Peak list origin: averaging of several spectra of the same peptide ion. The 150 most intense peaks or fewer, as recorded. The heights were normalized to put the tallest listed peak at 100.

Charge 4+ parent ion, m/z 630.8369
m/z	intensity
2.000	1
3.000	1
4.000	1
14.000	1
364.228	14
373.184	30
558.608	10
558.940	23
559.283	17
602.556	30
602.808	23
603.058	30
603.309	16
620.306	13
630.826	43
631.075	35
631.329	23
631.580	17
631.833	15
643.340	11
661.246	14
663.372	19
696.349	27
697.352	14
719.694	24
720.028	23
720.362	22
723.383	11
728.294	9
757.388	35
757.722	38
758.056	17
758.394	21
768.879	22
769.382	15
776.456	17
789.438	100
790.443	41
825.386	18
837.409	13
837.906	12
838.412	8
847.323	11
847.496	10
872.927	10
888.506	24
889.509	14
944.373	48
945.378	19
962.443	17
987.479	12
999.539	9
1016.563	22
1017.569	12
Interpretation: LHIALDLAHGLQYIHEHTWPR
Match confidence: 0.99
Modifications: none
Theoretical neutral mass: 2519.3186 Da
Explained intensity: 61%
Order not fixed by the main ion series: A4-D6, G10-Y13, T18-R21
Labelled peaks:
364.23 b3
558.61 y13³⁺
559.28 y4
602.56 y20⁴⁺
602.81 y20⁴⁺ M+1
603.06 y20⁴⁺ M+2
603.31 y20⁴⁺ M+3
630.83 precursor⁴⁺
631.08 precursor⁴⁺ M+1
631.33 precursor⁴⁺ M+2
631.58 precursor⁴⁺ M+3
663.37 b6
696.35 y5
697.35 y5 M+1
719.69 y18³⁺
720.03 y18³⁺ M+1
720.36 y18³⁺ M+2
723.38 b13²⁺
757.39 y19³⁺
757.72 y19³⁺ M+1
758.06 y19³⁺ M+2
758.39 y19³⁺ M+3
768.88 y12²⁺
769.38 y12²⁺ M+1
776.46 b7
825.39 y6
837.41 y13²⁺
837.91 y13²⁺ M+1
838.41 y13²⁺ M+2
847.50 b8
872.93 y14²⁺
962.44 y7

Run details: The origin of the sample is Zea mays. The peptide ions were fragmented by CID.